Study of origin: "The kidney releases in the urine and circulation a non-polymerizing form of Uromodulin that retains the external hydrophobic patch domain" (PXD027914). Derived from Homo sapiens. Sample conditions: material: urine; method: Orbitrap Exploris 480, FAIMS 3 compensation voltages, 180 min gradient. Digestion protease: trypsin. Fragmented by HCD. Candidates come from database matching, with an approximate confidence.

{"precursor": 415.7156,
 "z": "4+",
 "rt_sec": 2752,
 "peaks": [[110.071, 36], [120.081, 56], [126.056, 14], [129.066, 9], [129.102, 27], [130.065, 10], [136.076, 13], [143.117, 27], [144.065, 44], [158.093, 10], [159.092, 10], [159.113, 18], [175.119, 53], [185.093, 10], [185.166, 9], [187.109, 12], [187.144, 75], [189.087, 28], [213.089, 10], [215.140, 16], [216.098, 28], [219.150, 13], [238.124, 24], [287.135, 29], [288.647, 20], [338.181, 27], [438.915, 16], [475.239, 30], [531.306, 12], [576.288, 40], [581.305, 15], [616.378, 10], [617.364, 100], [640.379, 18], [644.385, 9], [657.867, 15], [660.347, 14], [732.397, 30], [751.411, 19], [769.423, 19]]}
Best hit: DTEALRELGVTHYR, 90%
Modifications: none
Precursor error: -2.6 ppm
Matched intensity: 32%
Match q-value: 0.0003
Protein match: Klotho (KL, Q9UEF7)
Residues: 135-148
Protein's organism: Homo sapiens
Identified fragments: y1 (175.119), y2 (338.181), y3 (475.239), y3++ (238.124), y4 (576.288), y4++ (288.647), y11++ (657.867), y11+++ (438.915), y1-NH3 (158.093), a2 (189.087), imm H (110.071), imm Y (136.076)